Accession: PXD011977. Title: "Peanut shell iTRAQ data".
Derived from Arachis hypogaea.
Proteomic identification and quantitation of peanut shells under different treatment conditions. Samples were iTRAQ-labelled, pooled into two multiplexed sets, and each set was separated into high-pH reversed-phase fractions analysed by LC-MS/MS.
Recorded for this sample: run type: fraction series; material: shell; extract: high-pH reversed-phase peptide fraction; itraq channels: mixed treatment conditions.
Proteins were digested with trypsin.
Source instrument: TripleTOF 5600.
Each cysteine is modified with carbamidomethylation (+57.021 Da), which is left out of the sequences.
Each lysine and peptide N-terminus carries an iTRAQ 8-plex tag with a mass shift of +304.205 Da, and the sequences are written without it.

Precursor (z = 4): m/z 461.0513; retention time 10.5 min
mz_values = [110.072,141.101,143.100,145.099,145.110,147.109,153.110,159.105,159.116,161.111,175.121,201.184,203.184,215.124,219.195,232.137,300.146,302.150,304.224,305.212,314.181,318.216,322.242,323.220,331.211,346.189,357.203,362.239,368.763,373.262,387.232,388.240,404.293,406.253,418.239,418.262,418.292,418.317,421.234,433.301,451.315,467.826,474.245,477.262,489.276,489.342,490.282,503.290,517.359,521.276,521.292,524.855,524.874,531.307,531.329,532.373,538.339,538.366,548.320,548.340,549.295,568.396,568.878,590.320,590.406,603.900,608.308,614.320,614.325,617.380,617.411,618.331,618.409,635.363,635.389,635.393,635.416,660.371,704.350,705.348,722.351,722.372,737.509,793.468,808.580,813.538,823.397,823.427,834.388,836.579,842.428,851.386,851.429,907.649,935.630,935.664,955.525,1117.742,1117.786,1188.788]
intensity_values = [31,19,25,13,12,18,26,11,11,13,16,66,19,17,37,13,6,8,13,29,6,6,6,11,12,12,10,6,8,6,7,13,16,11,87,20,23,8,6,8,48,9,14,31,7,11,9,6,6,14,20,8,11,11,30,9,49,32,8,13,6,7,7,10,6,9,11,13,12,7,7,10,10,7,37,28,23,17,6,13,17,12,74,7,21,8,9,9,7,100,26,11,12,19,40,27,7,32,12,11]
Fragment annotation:
y1 +K	451.315
y2 +S	538.339
y3 +P	635.393
y5 +SA	793.468
b1 +K	737.509
b2 +V	836.579
b3 +V	935.664
b4++ +I	524.874
b5++ +S	568.396
b6++ +A	603.900
y3-H2O	617.380
y5-H2O++	388.240
b5-H2O	1117.742
b6-H2O	1188.788
a2	808.580
a3	907.649
intact tag	305.212
Ranked matches:
  KVVISAPSK - very high, 99%
Theoretical neutral mass: 1840.1914 Da; Error: -8.3 ppm; Backbone bonds with an ion: 8 of 8; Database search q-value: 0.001; Neutral mass: 1840.176 Da; Order taken from the database: none